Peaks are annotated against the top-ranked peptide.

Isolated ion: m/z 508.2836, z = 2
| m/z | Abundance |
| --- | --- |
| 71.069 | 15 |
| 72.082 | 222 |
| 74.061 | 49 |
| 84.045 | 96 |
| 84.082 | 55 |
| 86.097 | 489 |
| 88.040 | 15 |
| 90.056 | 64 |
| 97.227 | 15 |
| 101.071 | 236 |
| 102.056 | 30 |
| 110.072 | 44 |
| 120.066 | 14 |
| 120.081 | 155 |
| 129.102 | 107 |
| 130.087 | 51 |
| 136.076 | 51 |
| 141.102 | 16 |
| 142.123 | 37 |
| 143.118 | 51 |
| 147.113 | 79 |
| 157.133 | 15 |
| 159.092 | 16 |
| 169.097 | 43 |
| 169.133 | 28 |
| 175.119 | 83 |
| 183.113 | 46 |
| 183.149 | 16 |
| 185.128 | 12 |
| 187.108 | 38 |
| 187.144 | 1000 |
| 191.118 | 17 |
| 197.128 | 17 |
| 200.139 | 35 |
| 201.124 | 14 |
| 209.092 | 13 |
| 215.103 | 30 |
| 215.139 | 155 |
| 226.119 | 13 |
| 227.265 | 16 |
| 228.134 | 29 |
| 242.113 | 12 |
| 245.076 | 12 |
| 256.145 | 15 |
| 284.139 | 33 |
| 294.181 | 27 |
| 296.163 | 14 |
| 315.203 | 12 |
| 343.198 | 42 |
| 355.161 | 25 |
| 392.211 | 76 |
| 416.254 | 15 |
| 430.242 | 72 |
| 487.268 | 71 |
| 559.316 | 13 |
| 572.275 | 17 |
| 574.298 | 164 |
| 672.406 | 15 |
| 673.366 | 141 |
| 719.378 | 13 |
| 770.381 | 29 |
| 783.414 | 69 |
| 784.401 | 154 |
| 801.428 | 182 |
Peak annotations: [(72.082, "imm. V"), (74.061, "a1"), (84.045, "imm. Q-17"), (84.082, "imm. K-17"), (86.097, "imm. L/I"), (101.071, "imm. Q"), (129.102, "y1-18"), (130.087, "y1-17"), (147.113, "y1"), (159.092, "imm. W"), (169.097, "int VS-18"), (187.108, "int VS"), (187.144, "a2"), (197.128, "b2-18"), (200.139, "int QV-28"), (215.139, "b2"), (228.134, "int QV"), (242.113, "int SGP"), (256.145, "int PW-28"), (284.139, "int PW"), (315.203, "a3"), (343.198, "b3"), (392.211, "y7-18^2"), (430.242, "y3"), (487.268, "y4"), (574.298, "y5"), (673.366, "y6"), (783.414, "y7-18"), (784.401, "y7-17"), (801.428, "y7")]
Rank 1: TIQVSGPWK, probability 0.99
Modified residues: none
Elemental formula: C47H74N12O13
Monoisotopic mass: 1014.5498 Da
Explained intensity: 79%
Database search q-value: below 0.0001
Source protein: Alpha-2-macroglobulin (MXAN_2417, Q1D9N6)
Protein positions: 1901-1909

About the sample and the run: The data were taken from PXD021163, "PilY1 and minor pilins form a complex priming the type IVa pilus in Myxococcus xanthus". organism=Myxococcus xanthus DK 1622. Recorded for this sample: strain: DK1622 derivative. Protease: trypsin. Mass spectrometer used: Q Exactive.